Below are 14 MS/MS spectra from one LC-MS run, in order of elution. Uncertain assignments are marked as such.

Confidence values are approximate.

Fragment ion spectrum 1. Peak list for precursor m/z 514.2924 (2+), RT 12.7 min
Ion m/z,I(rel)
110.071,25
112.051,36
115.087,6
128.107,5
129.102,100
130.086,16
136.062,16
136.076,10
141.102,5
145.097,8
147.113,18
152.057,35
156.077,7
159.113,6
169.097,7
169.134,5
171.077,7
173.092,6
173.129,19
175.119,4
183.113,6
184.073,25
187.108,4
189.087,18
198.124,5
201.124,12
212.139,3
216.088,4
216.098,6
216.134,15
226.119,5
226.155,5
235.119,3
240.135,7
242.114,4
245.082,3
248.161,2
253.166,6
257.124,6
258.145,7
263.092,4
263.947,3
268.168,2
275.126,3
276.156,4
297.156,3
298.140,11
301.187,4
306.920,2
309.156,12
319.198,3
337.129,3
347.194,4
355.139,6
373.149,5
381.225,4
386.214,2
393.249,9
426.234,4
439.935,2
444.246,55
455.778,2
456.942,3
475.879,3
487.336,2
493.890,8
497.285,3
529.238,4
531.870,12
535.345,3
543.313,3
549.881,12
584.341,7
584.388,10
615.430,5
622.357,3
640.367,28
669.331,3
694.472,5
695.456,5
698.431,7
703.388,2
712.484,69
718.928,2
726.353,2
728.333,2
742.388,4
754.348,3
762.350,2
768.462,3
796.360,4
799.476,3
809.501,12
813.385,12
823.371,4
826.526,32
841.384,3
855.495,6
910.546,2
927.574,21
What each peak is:
mz,ion
129.102,y1-H2O
130.086,y1-NH3
145.097,a2
147.113,y1
173.092,b2
242.114,b3-H2O
258.145,y2-H2O
276.156,y2
347.194,y3
426.234,y4-H2O
444.246,y4
543.313,y5
584.341,b6
622.357,y6-H2O
640.367,y6
768.462,y7
855.495,y8
Putative peptide: ATSKPVPAEK
Probability correct: 99%
Modifications: none; Calculated mass: 1026.5710 Da; Mass error: -0.7 ppm; Explained intensity: 29%; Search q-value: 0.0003; From protein: Signal recognition particle receptor subunit alpha (SRPRA, P08240)

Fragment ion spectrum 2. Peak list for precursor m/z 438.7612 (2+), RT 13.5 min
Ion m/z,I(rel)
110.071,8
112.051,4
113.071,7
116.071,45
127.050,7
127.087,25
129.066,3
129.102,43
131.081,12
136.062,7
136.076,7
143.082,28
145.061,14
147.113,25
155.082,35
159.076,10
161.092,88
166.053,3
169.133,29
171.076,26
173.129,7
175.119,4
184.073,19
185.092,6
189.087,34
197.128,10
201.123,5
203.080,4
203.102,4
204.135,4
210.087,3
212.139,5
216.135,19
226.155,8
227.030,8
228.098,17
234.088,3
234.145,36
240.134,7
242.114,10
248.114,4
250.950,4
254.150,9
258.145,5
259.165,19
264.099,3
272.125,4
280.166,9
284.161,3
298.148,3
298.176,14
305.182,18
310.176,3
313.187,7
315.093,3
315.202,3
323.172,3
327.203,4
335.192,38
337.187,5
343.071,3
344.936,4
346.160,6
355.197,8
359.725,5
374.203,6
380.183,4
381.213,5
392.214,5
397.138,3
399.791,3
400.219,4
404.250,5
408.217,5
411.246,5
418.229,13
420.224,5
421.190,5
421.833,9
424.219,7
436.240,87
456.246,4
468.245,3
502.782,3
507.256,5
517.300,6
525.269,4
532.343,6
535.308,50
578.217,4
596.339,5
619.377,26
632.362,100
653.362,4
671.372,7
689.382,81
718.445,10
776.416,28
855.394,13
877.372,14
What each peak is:
mz,ion
129.102,y1-H2O
131.081,a2
147.113,y1
159.076,b2
204.135,y2
240.134,b3-H2O
258.145,b3
305.182,y3
359.725,y7++
404.250,y4
456.246,b5-NH3
532.343,y5
619.377,y6
718.445,y7
Putative peptide: GTVSKVTGK
Probability correct: 90%
Modifications: none; Calculated mass: 875.5076 Da; Mass error: +0.2 ppm; Explained intensity: 13%; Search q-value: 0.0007; From protein: Actin filament-associated protein 1 (AFAP1, Q8N556)
Likely interfering peptide: TSGPVTTSK [z=2] - b2 189.087, y2 234.145, y3 335.192, y4 436.240, y5 535.308, y6 632.362, y7 689.382, y8 776.416

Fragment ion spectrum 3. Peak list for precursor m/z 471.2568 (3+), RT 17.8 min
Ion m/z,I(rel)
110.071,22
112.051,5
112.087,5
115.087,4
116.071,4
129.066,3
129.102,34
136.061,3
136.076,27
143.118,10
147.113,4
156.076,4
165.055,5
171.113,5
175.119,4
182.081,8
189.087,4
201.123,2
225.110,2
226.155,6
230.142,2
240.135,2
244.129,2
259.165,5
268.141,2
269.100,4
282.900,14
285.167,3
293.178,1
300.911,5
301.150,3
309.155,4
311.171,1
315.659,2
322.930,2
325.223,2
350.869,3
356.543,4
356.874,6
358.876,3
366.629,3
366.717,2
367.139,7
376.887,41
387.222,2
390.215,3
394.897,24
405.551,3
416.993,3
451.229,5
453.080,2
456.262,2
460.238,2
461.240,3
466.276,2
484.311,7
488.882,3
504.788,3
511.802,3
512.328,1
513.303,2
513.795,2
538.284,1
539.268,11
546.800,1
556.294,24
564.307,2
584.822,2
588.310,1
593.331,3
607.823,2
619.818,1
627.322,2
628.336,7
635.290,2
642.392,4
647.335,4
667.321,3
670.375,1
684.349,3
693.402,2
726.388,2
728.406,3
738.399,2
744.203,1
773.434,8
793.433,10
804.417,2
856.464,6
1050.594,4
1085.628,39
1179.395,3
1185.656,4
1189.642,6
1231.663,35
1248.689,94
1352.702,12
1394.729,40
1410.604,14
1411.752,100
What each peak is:
mz,ion
112.087,immonium R-NH3
136.076,immonium Y
182.081,y1
268.141,b2-NH3
285.167,b2
456.262,b7++
538.284,b4-H2O
539.268,b4-NH3
556.294,b4
564.307,y8++
619.818,y9-NH3++
628.336,y9++
667.321,b5-NH3
684.349,b5
728.406,y5
856.464,y6
1050.594,b8-NH3
1411.752,prec
Putative peptide: RQRDQVKRYY
Probability correct: 90%
Modifications: none; Calculated mass: 1410.7480 Da; Mass error: +0.4 ppm; Explained intensity: 26%; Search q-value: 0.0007; From protein: Glioma pathogenesis-related protein 1 (GLIPR1, P48060)

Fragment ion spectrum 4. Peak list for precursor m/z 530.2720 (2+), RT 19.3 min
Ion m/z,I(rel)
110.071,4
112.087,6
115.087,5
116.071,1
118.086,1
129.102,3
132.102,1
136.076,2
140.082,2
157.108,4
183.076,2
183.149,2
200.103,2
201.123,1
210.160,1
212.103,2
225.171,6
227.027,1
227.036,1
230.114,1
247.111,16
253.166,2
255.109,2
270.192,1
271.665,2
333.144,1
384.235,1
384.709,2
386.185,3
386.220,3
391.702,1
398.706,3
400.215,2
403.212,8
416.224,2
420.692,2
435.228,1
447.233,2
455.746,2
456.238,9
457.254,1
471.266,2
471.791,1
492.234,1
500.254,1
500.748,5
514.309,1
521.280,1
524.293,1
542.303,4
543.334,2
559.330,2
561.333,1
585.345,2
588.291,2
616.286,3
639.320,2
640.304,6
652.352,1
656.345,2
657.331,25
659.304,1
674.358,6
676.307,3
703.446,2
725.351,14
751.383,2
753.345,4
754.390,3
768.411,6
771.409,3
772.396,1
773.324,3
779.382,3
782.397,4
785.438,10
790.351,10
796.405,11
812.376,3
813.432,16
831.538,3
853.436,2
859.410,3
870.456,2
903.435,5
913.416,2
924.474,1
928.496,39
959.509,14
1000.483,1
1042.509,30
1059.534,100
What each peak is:
mz,ion
112.087,immonium R-NH3
157.108,y1-H2O
253.166,b2-NH3
270.192,b2
384.235,b3
386.185,y3-NH3
403.212,y3
471.266,b4
514.309,a5
524.293,b5-H2O
542.303,b5
639.320,b6-H2O
640.304,b6-NH3
657.331,b6
676.307,y6
754.390,b7
773.324,y7-NH3
790.351,y7
903.435,y8
1059.534,prec
Putative peptide: RLNSADPMR
Probability correct: 75%

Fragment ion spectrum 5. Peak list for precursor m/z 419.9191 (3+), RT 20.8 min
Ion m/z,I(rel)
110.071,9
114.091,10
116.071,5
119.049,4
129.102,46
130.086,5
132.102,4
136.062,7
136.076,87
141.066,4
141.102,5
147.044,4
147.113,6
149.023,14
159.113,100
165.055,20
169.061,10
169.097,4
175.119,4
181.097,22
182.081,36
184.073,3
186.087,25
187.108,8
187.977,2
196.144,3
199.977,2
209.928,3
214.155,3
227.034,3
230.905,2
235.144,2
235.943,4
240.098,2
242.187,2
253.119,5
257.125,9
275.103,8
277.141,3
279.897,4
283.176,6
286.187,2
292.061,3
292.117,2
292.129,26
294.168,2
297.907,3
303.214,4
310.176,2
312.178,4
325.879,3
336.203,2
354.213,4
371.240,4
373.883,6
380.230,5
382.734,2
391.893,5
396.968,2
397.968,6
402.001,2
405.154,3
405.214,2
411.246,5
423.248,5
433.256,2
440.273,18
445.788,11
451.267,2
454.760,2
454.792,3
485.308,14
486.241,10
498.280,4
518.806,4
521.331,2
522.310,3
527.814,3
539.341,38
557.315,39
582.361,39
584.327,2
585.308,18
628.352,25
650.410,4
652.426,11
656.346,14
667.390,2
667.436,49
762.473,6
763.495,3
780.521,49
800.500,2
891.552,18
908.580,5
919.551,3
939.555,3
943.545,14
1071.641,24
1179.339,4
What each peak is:
mz,ion
110.071,immonium H
129.102,y1-H2O
130.086,y1-NH3
136.076,immonium Y
147.113,y1
159.113,a2
169.097,b2-H2O
187.108,b2
242.187,IK internal
286.187,y2-NH3
292.129,YQ internal
294.168,HR internal
303.214,y2
405.214,YQI internal
423.248,y3-NH3
440.273,y3
454.792,y7++
521.331,y4-H2O
522.310,y4-NH3
527.814,y8-NH3++
539.341,y4
650.410,y5-NH3
667.436,y5
763.495,y6-NH3
780.521,y6
891.552,y7-NH3
908.580,y7
1071.641,y8
Putative peptide: SVYQIKVHRK
Probability correct: 99%
Modifications: none; Calculated mass: 1256.7353 Da; Mass error: +0.1 ppm; Explained intensity: 50%; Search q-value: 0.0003; From protein: Cytoplasmic dynein 1 heavy chain 1 (DYNC1H1, Q14204)

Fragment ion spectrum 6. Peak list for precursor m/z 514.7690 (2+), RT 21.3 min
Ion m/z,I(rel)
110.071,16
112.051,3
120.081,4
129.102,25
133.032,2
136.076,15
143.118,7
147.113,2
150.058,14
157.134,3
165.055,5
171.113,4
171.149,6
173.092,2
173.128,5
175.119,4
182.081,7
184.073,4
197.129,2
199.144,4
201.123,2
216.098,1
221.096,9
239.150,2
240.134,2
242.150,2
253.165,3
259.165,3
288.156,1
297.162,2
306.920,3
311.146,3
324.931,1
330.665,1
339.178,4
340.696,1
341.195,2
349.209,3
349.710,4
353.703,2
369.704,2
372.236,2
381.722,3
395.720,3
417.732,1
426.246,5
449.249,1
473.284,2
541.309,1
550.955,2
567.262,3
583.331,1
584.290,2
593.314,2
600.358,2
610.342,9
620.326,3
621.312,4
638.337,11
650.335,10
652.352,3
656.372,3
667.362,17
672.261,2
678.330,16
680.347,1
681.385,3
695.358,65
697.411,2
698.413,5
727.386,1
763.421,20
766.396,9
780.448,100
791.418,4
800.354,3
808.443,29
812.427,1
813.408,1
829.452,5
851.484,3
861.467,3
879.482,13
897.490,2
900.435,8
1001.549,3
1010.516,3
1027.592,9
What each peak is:
mz,ion
110.071,immonium H
150.058,y1
221.096,y2
242.150,GIA internal
339.178,b6-H2O++
372.236,b3
395.720,b7-H2O++
610.342,a5
620.326,b5-H2O
621.312,b5-NH3
638.337,b5
667.362,a6
678.330,b6-NH3
695.358,b6
780.448,a7
791.418,b7-NH3
808.443,b7
813.408,y7
851.484,a8
861.467,b8-H2O
879.482,b8
900.435,y8
Putative peptide: KSREHGIAM
Probability correct: 99%
Modifications: none; Calculated mass: 1027.5233 Da; Mass error: +0.1 ppm; Explained intensity: 57%; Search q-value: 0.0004; From protein: COX assembly mitochondrial protein 2 homolog (CMC2, Q9NRP2)

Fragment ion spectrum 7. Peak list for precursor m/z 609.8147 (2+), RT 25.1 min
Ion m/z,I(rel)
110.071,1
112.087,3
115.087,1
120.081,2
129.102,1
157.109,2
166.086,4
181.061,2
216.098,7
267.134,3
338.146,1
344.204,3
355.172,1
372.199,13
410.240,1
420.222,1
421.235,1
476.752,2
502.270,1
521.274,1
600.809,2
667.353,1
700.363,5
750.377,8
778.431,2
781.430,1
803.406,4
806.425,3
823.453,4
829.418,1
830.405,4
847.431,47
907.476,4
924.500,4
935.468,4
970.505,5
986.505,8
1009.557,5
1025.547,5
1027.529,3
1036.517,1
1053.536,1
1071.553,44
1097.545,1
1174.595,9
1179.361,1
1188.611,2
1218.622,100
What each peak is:
mz,ion
112.087,immonium R-NH3
120.081,immonium F
166.086,y1
216.098,b2
267.134,y2
344.204,a3
355.172,b3-NH3
372.199,b3
476.752,b8++
502.270,y8++
600.809,prec-H2O++
667.353,b6
750.377,y6
806.425,b7-NH3
823.453,b7
829.418,y7-H2O
830.405,y7-NH3
847.431,y7
935.468,b8-NH3
986.505,y8-NH3
1025.547,a9
1036.517,b9-NH3
1053.536,b9
1218.622,prec
Putative peptide: SQRPPTRETF
Probability correct: 99%
Modifications: none; Calculated mass: 1217.6153 Da; Mass error: -0.4 ppm; Explained intensity: 69%; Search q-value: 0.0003; From protein: Phosphoinositide 3-kinase adapter protein 1 (PIK3AP1, Q6ZUJ8)

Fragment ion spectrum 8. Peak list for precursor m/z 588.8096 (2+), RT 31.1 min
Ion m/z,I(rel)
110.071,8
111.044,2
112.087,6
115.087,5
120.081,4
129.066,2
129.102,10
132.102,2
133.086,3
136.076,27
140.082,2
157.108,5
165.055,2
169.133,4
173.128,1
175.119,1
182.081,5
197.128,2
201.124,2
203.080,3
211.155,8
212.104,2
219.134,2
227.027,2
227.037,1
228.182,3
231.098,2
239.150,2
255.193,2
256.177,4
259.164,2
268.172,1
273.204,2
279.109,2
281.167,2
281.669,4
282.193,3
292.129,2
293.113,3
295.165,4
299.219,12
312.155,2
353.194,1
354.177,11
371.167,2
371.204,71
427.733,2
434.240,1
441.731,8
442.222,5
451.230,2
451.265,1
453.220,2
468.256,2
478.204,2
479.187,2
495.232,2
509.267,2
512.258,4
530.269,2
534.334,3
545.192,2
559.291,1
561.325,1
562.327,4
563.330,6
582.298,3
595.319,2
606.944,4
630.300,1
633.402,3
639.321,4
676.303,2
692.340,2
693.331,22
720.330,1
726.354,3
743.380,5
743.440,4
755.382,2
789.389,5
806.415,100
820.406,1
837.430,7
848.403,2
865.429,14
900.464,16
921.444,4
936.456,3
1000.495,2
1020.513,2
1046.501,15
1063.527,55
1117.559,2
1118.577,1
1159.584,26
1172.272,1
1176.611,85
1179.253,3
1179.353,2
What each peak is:
mz,ion
112.087,immonium R-NH3
132.102,y1
136.076,immonium Y
228.182,a2
239.150,b2-NH3
256.177,b2
295.165,y2
312.155,VDP internal
353.194,b3-H2O
354.177,b3-NH3
371.204,b3
434.240,y3-NH3
441.731,b8++
451.230,b4-NH3
451.265,y3
468.256,b4
512.258,PNGSR internal
582.298,b5
595.319,y5
639.321,b6
692.340,y6-NH3
726.354,b7
789.389,y7-NH3
806.415,y7
865.429,b8-NH3
921.444,y8
1020.513,y9
1176.611,prec
Putative peptide: RVDPNGSRYL
Probability correct: 99%
Modifications: none; Calculated mass: 1175.6047 Da; Mass error: -0.1 ppm; Explained intensity: 53%; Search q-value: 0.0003; From protein: DNA damage-binding protein 1 (DDB1, Q16531)

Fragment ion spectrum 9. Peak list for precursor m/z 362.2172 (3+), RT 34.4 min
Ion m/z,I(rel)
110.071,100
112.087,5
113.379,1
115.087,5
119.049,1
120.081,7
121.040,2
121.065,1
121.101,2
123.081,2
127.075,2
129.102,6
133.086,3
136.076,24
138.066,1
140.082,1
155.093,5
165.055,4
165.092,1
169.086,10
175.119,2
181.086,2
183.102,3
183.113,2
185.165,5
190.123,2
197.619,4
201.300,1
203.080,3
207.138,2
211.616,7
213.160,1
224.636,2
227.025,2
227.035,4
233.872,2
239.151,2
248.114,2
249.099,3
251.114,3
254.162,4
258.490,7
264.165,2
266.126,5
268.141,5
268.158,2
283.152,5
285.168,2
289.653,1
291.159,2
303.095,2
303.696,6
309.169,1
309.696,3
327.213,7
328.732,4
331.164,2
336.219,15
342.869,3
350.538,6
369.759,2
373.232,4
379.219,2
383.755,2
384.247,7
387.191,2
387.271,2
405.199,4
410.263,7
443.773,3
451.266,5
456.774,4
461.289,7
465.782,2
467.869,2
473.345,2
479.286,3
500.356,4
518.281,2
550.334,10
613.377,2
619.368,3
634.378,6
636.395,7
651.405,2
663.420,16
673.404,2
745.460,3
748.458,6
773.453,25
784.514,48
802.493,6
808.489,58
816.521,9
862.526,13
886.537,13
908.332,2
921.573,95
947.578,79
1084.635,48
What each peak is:
mz,ion
110.071,immonium H
112.087,immonium R-NH3
136.076,immonium Y
211.616,b3++
248.114,b2-H2O
249.099,b2-NH3
266.126,b2
268.158,b4++
405.199,b3-NH3
410.263,y6++
443.773,b7-NH3++
451.266,y3
465.782,y7-NH3++
518.281,b4-NH3
550.334,y4
634.378,b5
663.420,y5
773.453,b6-NH3
802.493,y6-NH3
886.537,b7-NH3
947.578,y7
1084.635,prec
Putative peptide: HQRLVRLY
Probability correct: 99%
Modifications: none; Calculated mass: 1083.6301 Da; Mass error: -0.3 ppm; Explained intensity: 45%; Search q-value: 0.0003; From protein: Tyrosine-protein kinase Lck (LCK, P06239)

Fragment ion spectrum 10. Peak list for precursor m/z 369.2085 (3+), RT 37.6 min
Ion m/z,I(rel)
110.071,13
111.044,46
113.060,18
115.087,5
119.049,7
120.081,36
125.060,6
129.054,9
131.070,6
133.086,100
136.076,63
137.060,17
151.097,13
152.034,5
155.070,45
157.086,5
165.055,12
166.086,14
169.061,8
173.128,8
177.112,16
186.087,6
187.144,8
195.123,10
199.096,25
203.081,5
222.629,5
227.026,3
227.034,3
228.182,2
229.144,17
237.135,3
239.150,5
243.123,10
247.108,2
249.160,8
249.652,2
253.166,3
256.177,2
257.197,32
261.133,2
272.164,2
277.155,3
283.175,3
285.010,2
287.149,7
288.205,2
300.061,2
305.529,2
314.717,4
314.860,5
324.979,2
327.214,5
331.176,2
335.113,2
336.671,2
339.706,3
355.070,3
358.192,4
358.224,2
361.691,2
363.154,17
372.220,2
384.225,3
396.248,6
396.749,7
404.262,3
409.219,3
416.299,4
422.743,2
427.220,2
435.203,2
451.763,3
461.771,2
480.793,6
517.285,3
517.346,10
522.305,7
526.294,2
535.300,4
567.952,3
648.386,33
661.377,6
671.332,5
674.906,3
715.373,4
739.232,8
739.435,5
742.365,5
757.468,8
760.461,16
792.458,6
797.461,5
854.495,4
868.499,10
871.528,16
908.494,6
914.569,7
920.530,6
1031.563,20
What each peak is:
mz,ion
136.076,immonium Y
169.061,b2-NH3
186.087,b2
339.706,y5++
396.248,y6++
409.219,y3
451.763,y7-H2O++
522.305,y4
661.377,y5-NH3
920.530,y7
1031.563,y8-NH3
Putative peptide: GQELRLRAY
Probability correct: 90%
Modifications: none; Calculated mass: 1104.6040 Da; Mass error: -0.3 ppm; Explained intensity: 14%; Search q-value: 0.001; From protein: DNA-directed RNA polymerase II subunit RPB3 (POLR2C, P19387)

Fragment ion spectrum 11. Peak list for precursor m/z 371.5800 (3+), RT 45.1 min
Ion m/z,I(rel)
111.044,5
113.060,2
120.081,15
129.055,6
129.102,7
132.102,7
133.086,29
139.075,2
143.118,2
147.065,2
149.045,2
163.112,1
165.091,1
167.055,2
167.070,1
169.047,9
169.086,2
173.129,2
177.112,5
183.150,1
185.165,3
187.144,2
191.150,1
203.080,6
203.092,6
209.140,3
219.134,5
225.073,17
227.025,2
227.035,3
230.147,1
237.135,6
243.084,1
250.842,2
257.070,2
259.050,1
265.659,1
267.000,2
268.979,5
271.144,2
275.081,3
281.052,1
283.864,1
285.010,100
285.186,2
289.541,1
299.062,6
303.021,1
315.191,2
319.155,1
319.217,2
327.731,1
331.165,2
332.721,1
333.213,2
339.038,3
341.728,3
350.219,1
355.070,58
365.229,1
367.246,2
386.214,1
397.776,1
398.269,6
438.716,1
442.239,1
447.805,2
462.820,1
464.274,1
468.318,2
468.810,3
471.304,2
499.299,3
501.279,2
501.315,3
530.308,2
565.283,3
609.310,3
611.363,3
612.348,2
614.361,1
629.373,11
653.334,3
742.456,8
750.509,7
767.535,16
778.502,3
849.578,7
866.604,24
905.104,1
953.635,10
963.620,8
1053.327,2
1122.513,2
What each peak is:
mz,ion
120.081,b2-H2O++
132.102,y1
219.134,y2
285.186,b4++
332.721,b5-H2O++
333.213,b5-NH3++
341.728,b5++
398.269,b6++
447.805,b7++
778.502,b6-NH3
963.620,b8-H2O
Putative peptide: KQRRLIVSL
Probability correct: 90%
Modifications: none; Calculated mass: 1111.7190 Da; Mass error: -0.7 ppm; Explained intensity: 10%; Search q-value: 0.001; From protein: WASH complex subunit 4 (WASHC4, Q2M389)

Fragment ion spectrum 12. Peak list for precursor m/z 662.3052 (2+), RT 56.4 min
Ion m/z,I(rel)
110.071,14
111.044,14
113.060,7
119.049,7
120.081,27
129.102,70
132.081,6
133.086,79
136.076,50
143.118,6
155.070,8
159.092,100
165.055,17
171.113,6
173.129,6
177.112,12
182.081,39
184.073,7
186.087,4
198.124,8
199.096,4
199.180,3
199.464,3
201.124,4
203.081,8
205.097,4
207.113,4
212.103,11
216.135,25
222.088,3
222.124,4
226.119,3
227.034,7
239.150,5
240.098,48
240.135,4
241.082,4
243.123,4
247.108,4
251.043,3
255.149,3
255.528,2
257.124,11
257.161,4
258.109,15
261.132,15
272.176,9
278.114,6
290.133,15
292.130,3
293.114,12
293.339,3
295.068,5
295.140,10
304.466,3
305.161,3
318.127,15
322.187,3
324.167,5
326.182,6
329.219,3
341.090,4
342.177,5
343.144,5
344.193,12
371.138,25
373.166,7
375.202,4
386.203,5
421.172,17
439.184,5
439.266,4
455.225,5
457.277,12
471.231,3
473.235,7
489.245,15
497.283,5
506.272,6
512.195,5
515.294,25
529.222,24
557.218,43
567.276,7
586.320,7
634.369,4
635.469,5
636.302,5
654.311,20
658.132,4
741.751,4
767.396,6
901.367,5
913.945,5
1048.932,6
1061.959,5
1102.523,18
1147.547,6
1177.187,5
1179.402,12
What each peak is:
mz,ion
136.076,immonium Y
159.092,immonium W
182.081,y1
212.103,a2
222.088,b2-H2O
240.098,b2
293.114,y2-H2O
326.182,SKQ-H2O internal
329.219,ISK internal
343.144,a3
344.193,SKQ internal
371.138,b3
386.203,KQE internal
421.172,y3-H2O
439.184,y3
457.277,ISKQ internal
473.235,SKQE internal
529.222,a4
557.218,b4
567.276,y4
636.302,y5-H2O
654.311,y5
767.396,y6
Putative peptide: [-17.0265]-QQMWISKQEY
Probability correct: 99%
Modifications: cyclisation to pyroglutamate on the N-terminus; Calculated mass: 1322.5965 Da; Mass error: -0.5 ppm; Explained intensity: 40%; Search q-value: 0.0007

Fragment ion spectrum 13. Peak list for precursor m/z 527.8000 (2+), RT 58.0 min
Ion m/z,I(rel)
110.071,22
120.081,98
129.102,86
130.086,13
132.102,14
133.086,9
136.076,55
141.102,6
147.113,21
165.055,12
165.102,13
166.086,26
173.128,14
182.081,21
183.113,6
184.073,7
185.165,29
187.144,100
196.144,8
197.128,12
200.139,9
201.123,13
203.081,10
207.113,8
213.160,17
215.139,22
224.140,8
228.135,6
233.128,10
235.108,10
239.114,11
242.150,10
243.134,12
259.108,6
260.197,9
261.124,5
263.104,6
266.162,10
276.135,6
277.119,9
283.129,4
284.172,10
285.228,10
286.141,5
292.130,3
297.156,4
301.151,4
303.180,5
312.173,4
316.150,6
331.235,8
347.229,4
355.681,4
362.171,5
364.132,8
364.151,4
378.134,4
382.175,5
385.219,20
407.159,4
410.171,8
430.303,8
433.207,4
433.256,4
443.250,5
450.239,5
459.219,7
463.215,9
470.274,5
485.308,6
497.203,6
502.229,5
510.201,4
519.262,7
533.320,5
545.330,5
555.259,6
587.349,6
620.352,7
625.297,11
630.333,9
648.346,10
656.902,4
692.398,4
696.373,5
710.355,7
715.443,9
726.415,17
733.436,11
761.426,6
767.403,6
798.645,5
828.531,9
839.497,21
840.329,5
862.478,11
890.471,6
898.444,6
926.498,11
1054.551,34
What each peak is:
mz,ion
120.081,immonium F
129.102,y1-H2O
130.086,y1-NH3
147.113,y1
260.197,y2
331.235,y3
430.303,y4
545.330,y5
625.297,b5
692.398,y6
890.471,b8-H2O
926.498,y8
Putative peptide: KSFFDVALK
Probability correct: 99%
Modifications: none; Calculated mass: 1053.5859 Da; Mass error: -0.4 ppm; Explained intensity: 23%; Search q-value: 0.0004; From protein: Aryl hydrocarbon receptor (AHR, P35869)

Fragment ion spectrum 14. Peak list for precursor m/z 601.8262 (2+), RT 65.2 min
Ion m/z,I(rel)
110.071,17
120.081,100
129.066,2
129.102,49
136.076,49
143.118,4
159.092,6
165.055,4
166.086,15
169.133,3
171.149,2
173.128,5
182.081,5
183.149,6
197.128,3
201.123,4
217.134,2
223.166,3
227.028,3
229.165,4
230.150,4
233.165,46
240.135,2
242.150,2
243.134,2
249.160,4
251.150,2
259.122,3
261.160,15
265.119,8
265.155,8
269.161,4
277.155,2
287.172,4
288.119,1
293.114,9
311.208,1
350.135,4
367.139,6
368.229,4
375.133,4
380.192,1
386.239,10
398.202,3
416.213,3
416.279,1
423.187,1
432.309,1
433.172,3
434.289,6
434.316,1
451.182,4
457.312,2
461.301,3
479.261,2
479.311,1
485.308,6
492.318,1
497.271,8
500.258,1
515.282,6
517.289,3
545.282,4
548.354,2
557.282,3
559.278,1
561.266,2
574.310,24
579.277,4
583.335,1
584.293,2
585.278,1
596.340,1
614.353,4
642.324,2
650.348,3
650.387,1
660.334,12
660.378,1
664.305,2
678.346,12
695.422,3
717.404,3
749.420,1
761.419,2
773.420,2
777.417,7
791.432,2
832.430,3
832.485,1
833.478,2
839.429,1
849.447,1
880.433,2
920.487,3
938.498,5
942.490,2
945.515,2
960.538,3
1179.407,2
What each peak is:
mz,ion
120.081,immonium F
136.076,immonium Y
166.086,y1
233.165,a2
261.160,b2
265.155,y2
269.161,GTK-H2O internal
287.172,GTK internal
288.119,EGT internal
350.135,YEG internal
386.239,GTKV internal
416.213,EGTK internal
451.182,YEGT internal
492.318,y4
650.387,y6
761.419,y7-H2O
839.429,b7
920.487,b8-H2O
938.498,b8
942.490,y8
Putative peptide: FLYEGTKVVF
Probability correct: 99%
Modifications: none; Calculated mass: 1201.6383 Da; Mass error: -0.4 ppm; Explained intensity: 45%; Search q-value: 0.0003; From protein: TBC1 domain family member 2A (TBC1D2, Q9BYX2)

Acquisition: Taxon: Homo sapiens. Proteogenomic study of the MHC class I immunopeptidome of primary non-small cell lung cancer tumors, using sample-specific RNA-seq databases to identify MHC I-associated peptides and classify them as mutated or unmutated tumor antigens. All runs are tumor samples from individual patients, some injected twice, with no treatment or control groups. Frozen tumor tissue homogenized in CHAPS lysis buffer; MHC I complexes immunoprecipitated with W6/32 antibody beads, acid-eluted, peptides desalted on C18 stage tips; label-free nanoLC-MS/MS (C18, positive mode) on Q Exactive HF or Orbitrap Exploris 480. Sample conditions: material: lung tumor tissue; clinical group: non-small cell lung carcinoma; extract: MHC class I immunoprecipitation (W6/32), eluted peptides. Digestion protocol: none (no protease).